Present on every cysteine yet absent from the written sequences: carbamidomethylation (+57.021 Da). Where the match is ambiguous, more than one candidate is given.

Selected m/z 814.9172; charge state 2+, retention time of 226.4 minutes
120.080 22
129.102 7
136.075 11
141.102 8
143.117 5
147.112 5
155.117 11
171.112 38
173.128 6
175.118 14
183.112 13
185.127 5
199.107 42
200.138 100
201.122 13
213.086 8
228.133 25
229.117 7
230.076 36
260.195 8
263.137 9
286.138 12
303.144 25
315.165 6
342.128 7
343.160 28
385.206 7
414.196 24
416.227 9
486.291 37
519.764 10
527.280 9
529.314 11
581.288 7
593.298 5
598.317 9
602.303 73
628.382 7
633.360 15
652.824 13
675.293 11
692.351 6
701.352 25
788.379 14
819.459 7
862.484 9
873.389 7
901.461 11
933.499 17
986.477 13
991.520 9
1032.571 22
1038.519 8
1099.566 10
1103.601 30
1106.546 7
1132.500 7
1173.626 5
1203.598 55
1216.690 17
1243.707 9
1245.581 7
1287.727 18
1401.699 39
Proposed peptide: NIPTPDESFVIIHF [99%]
Monoisotopic mass: 1627.8246 Da; Precursor mass error: -2.9 ppm; Cleavage: one end was not made by the enzyme; Order taken from the database: N1-I2, S8-F9, H13-F14
Ion assignments:
120.080: imm F
171.112: int(PT-CO)
199.107: int(PT)
200.138: a2
213.086: int(PD)
228.133: b2
303.144: y2
342.128: int(PDE)
416.227: y3
529.314: y4
593.298: y10-H2O++
602.303: y10++
628.382: y5
652.824: y11++
675.293: int(PDESFV)
692.351: y12-H2O++
701.352: y12++
862.484: y7
991.520: y8
1106.546: y9
1203.598: y10
1401.699: y12

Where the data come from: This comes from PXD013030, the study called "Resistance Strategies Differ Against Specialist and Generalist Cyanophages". The sample: organism: Synechococcus; treatment: cyanophage infection. The digesting enzyme was trypsin. Acquisition details: instrument Q Exactive, fragmentation HCD.